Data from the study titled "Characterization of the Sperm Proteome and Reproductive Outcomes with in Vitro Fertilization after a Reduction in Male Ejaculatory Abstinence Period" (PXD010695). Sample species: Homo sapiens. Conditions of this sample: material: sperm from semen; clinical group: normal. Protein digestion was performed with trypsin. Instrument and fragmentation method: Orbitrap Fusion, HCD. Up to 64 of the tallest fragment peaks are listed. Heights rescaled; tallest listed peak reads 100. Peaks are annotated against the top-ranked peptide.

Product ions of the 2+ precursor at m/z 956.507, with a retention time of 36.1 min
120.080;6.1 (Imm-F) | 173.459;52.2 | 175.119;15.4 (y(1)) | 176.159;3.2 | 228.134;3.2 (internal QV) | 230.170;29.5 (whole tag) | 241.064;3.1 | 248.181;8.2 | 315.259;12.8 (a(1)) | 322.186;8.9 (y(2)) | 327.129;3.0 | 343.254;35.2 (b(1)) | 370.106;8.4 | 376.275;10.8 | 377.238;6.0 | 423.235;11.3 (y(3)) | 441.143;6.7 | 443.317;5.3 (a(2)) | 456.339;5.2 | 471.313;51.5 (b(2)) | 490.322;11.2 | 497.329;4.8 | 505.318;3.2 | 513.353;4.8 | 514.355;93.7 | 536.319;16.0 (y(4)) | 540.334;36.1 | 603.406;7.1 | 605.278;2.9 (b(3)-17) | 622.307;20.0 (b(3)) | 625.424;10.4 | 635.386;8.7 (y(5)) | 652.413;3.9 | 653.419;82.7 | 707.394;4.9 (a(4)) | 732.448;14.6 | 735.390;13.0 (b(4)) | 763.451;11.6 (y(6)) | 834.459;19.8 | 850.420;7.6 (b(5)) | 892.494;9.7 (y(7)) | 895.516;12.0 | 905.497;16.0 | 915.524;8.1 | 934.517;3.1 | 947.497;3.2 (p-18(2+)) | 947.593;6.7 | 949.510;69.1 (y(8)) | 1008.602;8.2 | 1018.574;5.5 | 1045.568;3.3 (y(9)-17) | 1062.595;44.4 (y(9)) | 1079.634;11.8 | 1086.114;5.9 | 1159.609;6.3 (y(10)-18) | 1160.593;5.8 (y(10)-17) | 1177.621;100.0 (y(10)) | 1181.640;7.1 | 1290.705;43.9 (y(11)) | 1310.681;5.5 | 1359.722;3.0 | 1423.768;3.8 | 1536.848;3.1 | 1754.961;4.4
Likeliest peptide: [TMT6plex]-IQC[Trioxidation]LDLGEQVLTFR [90%]
Modified residues: a TMT 6/10/11-plex tag on the N-terminus and trioxidation on C3
Chemical formula: C80[13C]4H139N20[15N]O27S
Cleavages seen: 13 of 13
Source protein: Nuclear pore membrane glycoprotein 210-like (NUP210L, Q5VU65)
Position in protein: 721-734
Species: Homo sapiens